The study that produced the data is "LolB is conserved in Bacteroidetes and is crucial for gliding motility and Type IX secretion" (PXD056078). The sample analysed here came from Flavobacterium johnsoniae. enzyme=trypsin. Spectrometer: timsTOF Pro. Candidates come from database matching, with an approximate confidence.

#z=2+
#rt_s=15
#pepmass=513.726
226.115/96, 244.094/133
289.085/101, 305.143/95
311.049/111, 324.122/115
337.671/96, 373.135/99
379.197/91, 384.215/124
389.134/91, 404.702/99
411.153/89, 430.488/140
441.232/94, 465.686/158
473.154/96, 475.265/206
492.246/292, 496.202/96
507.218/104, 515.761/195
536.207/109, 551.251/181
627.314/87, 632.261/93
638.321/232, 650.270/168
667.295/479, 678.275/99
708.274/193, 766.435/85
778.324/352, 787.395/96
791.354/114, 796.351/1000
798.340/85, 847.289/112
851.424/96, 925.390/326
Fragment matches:
* 373.135 = int EEN
* 650.270 = y5-NH3
* 667.295 = y5
* 778.324 = y6-H2O
* 796.351 = y6
* 925.390 = y7
Putative IDs:
1. TEENYENK (strong, 90%)
Mods: none; Intensity explained: 37%; Bond coverage: 3 of 7; Order taken from the database: N4-K8